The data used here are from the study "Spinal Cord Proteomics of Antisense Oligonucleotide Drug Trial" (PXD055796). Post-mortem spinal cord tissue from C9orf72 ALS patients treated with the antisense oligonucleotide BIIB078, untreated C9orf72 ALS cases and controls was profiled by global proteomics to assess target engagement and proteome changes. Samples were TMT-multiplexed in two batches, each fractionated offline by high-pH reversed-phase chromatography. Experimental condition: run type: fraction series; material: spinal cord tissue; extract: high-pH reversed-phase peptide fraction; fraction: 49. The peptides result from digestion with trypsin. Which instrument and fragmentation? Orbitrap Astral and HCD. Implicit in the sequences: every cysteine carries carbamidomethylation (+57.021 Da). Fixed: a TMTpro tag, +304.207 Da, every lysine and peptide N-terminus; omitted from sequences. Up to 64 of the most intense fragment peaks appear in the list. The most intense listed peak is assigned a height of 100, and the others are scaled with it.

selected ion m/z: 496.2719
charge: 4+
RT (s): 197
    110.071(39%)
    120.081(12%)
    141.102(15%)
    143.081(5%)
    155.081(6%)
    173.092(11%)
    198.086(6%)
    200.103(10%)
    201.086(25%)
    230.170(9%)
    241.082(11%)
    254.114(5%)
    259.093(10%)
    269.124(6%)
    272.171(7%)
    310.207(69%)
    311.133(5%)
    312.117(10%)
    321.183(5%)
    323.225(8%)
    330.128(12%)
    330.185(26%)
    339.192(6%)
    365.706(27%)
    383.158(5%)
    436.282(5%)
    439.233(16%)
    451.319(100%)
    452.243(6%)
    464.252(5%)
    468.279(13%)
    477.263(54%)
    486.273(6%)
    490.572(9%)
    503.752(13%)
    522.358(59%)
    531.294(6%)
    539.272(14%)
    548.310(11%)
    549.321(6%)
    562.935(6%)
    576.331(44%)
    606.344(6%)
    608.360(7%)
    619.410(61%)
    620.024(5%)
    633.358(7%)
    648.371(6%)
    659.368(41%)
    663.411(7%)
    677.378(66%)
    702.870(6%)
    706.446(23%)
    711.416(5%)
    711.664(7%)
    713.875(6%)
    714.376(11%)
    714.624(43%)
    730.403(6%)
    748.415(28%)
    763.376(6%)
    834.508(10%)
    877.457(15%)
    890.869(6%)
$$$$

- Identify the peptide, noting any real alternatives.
  GDVTAEEAAGASPAK (0.99)

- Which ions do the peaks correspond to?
  143.081: internal AA, 155.081: internal TA-18, 173.092: internal TA, 200.103: internal AAG, 201.086: internal AE, 241.082: internal EE-18, 259.093: internal EE, 310.207: y3^2, 312.117: internal AEE-18, 330.128: internal AEE, 451.319: y1, 477.263: b2, 522.358: y2, 576.331: b3, 619.410: y3, 659.368: b4-18, 677.378: b4, 706.446: y4, 730.403: b5-18, 748.415: b5, 834.508: y6, 877.457: b6

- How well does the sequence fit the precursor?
  The calculated m/z comes out at 496.2726, for an error of -1.4 ppm.

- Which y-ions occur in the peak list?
  y1, y2, y3, y4 and y6.

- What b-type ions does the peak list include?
  b2, b3, b4, b5 and b6.